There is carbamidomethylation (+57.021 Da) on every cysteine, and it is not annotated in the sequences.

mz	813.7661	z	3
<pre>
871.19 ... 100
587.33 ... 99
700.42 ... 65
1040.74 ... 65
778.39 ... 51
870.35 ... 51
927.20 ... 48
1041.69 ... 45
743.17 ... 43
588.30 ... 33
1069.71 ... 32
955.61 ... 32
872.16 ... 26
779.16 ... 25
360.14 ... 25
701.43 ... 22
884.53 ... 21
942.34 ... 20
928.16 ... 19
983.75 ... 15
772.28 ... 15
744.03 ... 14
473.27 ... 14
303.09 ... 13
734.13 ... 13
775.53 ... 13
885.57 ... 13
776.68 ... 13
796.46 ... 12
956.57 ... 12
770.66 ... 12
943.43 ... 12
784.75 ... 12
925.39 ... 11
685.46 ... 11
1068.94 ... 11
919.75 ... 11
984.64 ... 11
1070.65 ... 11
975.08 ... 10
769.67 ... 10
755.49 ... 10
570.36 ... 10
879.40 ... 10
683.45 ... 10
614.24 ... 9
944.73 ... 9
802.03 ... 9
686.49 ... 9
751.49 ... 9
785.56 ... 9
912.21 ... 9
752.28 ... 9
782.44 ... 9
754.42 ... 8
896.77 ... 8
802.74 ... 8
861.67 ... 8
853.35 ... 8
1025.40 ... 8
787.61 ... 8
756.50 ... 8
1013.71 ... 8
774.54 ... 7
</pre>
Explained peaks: 303.09 = y2, 360.14 = y3, 473.27 = y4, 587.33 = y5, 700.42 = y6, 884.53 = y8, 955.61 = y9, 919.75 = y16 2+, 983.75 = y17 2+, 772.28 = b7, 942.34 = b9, 743.17 = b13 2+, 778.39 = b14 2+, 870.35 = b16 2+, 927.20 = b17 2+, 1040.74 = b19 2+, 1068.94 = b20 2+, 796.46 = y7-NH3, 853.35 = b8-H2O, 925.39 = b9-NH3, 588.30 = y5 isotope, 701.43 = y6 isotope, 885.57 = y8 isotope, 943.43 = b9 isotope, 956.57 = y9 isotope
Proposed sequence: EMAAAQK(ac)VADWQIAAILNIGQR
Certainty: high, 98%
Could also be: none in contention
Chemical formula: C107H175N31O32S | Calculated monoisotopic mass: 2438.2740 Da | Precursor error: +1.0 ppm | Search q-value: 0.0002 | Precursor neutral mass: 2438.276 Da

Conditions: Enzyme: trypsin. Precursors were fragmented using CID; instrument: LTQ Orbitrap Elite. Fragment masses are of low resolution, good to about 0.5 m/z.